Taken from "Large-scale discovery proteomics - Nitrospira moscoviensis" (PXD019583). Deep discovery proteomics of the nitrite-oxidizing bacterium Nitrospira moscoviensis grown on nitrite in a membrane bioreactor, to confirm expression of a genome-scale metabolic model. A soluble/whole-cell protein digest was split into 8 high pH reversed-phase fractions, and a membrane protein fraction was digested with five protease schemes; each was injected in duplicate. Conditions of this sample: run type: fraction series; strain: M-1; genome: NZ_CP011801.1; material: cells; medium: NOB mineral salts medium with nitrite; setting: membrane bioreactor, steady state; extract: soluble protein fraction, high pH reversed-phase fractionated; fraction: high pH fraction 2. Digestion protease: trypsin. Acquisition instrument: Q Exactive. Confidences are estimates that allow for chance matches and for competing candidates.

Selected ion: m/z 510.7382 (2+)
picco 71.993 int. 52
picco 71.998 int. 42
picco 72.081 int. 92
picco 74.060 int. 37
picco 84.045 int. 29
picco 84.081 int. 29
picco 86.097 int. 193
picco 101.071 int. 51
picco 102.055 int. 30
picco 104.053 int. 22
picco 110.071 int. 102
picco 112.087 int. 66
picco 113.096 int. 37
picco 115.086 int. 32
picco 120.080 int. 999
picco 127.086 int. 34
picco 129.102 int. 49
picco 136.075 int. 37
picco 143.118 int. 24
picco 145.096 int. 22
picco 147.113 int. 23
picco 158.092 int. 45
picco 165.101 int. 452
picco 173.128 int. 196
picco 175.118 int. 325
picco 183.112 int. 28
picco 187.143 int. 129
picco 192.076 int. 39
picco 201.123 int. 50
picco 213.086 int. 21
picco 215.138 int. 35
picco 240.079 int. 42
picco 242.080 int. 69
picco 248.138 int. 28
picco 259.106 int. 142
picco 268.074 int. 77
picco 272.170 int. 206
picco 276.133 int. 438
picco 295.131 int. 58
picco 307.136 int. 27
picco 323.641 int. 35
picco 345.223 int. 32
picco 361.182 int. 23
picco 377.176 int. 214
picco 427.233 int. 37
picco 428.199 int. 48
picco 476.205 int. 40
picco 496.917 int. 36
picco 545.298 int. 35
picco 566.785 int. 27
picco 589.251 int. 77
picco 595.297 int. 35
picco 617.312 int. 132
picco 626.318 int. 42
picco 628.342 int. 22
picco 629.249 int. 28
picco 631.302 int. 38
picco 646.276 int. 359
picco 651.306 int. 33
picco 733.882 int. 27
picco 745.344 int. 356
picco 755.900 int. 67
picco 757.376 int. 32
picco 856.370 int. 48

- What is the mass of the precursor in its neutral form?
  Evaluating 2 × (m/z − 1.00728) gives 1019.462 Da.

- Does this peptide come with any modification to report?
  No reportable modification.

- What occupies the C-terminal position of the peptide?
  Arginine, R.

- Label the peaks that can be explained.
  m/z 175.12: y1
m/z 377.18: y3
m/z 589.25: y5
m/z 295.13: y5^2
m/z 646.28: y6
m/z 323.64: y6^2
m/z 745.34: y7
m/z 276.13: b2
m/z 158.09: y1-NH3
m/z 629.25: y6-NH3
m/z 856.37: y8-NH3
m/z 428.20: y8-H2O^2
m/z 259.11: b2-NH3
m/z 248.14: a2
m/z 213.09: PD internal
m/z 72.08: imm V
m/z 84.05: imm Q-NH3
m/z 101.07: imm Q
m/z 112.09: imm R-NH3
m/z 120.08: imm F

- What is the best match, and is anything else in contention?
  FQVGPDSDR
Certainty: very strong

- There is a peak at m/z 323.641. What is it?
  The peak at m/z 323.641 belongs to y6^2, i.e. the last 6 residues (GPDSDR), charge 2+.